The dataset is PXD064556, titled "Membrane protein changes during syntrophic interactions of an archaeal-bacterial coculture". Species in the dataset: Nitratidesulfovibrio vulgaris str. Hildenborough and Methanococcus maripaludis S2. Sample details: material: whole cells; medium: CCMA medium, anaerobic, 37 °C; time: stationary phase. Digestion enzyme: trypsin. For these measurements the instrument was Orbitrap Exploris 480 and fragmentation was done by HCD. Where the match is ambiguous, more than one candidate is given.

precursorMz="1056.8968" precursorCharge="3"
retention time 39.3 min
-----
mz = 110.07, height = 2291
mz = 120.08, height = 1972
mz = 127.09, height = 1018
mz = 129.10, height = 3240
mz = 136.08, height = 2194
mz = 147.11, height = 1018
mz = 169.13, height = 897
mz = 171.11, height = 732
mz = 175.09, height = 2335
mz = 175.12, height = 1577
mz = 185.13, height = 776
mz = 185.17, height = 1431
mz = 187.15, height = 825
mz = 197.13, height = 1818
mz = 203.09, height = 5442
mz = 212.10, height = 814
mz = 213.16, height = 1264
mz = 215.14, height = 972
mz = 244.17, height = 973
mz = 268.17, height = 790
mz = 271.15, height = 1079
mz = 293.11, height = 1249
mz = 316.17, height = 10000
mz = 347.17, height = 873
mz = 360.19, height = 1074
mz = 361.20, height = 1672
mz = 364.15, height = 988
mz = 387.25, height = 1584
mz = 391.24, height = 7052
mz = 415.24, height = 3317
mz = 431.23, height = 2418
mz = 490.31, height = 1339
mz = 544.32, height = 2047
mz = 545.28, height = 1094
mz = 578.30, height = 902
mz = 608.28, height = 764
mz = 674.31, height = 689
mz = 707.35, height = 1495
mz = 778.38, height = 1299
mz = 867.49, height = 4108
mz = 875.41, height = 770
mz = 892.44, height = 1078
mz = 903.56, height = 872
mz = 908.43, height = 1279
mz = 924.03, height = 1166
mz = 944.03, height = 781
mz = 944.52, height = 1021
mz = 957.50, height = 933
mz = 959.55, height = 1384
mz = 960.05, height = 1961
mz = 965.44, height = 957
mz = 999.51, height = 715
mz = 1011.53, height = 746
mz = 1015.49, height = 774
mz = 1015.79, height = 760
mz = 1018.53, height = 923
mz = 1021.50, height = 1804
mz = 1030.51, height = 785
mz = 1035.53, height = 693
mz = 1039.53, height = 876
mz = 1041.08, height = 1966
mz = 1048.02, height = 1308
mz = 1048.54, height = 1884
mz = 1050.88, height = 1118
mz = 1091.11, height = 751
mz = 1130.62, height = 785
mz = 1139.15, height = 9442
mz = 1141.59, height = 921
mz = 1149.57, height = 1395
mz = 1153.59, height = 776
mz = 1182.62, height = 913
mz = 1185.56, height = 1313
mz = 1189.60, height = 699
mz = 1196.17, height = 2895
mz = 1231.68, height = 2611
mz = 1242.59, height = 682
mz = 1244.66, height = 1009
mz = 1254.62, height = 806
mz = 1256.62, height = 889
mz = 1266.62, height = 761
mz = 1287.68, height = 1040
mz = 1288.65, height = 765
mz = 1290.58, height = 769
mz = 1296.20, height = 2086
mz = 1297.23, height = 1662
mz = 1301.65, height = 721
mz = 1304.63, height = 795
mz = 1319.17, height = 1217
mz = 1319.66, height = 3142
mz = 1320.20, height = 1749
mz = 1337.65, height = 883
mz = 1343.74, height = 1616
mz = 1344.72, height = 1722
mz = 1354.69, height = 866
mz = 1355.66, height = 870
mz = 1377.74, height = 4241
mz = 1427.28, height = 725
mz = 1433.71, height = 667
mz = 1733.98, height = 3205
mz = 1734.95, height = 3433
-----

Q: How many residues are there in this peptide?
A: It has 29 residues.

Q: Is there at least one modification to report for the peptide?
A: Negative.

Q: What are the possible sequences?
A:
1) AMLVYEANPVYALPQGSAFKDTLAKVPFK: 0.90

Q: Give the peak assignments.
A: 316.17 = b3+, 1139.15 = y21++, 391.24 = y3+, 203.09 = b2+, 1377.74 = y25++, 867.49 = y16++, 415.24 = b4+, 129.10 = y1-H2O+, 1733.98 = y16+, 1196.17 = y22++, 1231.68 = y23++, 431.23 = internal-PVYA, 175.09 = a2+, 136.08 = imm(Y), 1296.20 = y24++, 544.32 = internal-PVYAL, 120.08 = imm(F), 1041.08 = y19++, 960.05 = y18++ 13C, 197.13 = internal-PV, 387.25 = a4+, 707.35 = b6+, 185.17 = internal-LV-CO, 959.55 = y18++, 490.31 = y4+, 778.38 = b7+, 213.16 = internal-LV, 293.11 = internal-YE, 924.03 = y17++, 1050.88 = precursor-H2O+++, 892.44 = b8+, 360.19 = internal-PVY, 1287.68 = y24-NH3++, 147.11 = y1+, 364.15 = internal-YEA, 215.14 = internal-TL, 578.30 = b5+, 169.13 = internal-PV-CO, 903.56 = y8+, 187.15 = internal-TL-CO, 212.10 = internal-NP, 1304.63 = b12-H2O+, 1130.62 = y21-NH3++, 185.13 = internal-AL, 875.41 = b8-NH3+, 1427.28 = y26++

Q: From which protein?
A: Menaquinone reductase, molybdopterin-binding-like subunit (qrcB, Q72E84, Nitratidesulfovibrio vulgaris), residues 404 to 432.

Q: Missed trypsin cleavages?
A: 2 missed: after K20 and K25.